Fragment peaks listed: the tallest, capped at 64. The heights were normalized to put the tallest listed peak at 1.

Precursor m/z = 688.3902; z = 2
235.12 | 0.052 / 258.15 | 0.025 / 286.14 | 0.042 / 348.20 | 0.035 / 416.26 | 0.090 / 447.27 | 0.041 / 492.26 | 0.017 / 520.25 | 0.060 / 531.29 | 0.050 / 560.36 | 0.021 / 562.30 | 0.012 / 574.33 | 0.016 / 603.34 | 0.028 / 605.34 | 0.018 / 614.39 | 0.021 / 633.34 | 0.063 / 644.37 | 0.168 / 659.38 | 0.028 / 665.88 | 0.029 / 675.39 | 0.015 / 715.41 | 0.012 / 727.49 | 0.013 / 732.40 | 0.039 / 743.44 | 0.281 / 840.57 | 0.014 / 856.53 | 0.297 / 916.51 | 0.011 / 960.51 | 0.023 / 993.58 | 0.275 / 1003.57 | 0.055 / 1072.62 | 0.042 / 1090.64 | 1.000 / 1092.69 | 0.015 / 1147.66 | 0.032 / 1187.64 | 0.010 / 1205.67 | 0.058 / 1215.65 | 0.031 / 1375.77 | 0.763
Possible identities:
  [Carbamidomethyl]-LDPHLVLDQLR [strong]
Formula: C61H102N18O18; Intensity explained: 91%; Neutral mass: 1374.766 Da; Order not fixed by the main ion series: Q9-R11
Annotated peaks:
416.26 y(3)
531.29 y(4)
644.37 y(5)
743.44 y(6)
856.53 y(7)
993.58 y(8)
1090.64 y(9)
1205.67 y(10)
603.34 y(10)++
286.14 b(2)
520.25 b(4)
633.34 b(5)
732.40 b(6)
960.51 b(8)
1072.62 y(9)-H2O
1187.64 y(10)-H2O
258.15 a(2)
492.26 a(4)
605.34 a(5)
1375.77 precursor
235.12 int PH
447.27 int PHLV
560.36 int PHLVL
675.39 int PHLVLD

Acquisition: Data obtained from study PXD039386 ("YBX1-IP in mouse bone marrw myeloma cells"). The sample comes from Mus musculus. Conditions of this sample: material: bone marrow myeloma cells; treatment: immunoprecipitation with anti-YBX1 antibody; extract: YBX1 immunoprecipitate, in-gel trypsin digest. The peptides result from digestion with trypsin. Mass spectrometer Q Exactive HF, fragmentation CID.